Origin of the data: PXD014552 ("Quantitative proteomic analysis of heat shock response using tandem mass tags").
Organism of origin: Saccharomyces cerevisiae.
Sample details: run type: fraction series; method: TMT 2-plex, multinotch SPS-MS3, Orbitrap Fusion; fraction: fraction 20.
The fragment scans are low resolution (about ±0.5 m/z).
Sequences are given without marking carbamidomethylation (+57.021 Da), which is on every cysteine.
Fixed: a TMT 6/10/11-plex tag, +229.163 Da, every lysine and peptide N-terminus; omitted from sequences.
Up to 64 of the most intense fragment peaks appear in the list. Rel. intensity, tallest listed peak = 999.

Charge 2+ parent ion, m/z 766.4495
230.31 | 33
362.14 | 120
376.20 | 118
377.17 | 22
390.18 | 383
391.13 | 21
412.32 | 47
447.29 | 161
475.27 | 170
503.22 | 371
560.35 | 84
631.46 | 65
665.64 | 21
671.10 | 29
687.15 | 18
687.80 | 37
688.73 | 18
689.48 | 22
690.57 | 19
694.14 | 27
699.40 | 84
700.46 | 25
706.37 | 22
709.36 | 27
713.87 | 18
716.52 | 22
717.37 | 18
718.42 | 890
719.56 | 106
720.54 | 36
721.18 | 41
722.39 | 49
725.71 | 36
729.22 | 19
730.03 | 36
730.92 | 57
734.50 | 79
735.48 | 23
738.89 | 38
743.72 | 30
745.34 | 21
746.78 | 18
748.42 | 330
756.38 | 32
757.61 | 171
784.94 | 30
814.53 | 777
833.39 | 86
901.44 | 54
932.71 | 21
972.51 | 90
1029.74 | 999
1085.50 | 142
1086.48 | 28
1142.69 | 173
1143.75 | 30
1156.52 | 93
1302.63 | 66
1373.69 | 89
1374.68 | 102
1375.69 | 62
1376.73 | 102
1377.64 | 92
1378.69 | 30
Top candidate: CLPVDSAIAK (99%)
Modified residues: only the fixed ones
Elemental formula: C62[13C]8H120N14[15N]2O19S
Calculated monoisotopic mass: 1530.8845 Da
Mass error: -0.1 ppm
Matched intensity: 74%
Source protein: Altered inheritance of mitochondria protein 6 (AIM6, Q07716)
Residues: 98-107
Measured neutral mass: 1530.884 Da
Residues the ladder does not order: P3-V4
Assignments: [(376.20, "y1"), (447.29, "y2"), (560.35, "y3"), (631.46, "y4"), (718.42, "y5"), (833.39, "y6"), (1029.74, "y8"), (1142.69, "y9"), (390.18, "b1"), (503.22, "b2"), (699.40, "b4"), (814.53, "b5"), (901.44, "b6"), (972.51, "b7"), (1085.50, "b8"), (1156.52, "b9"), (362.14, "a1"), (475.27, "a2"), (757.61, "precursor-H2O^2"), (377.17, "y1 M+1"), (391.13, "b1 M+1"), (719.56, "y5 M+1"), (1086.48, "b8 M+1"), (1143.75, "y9 M+1")]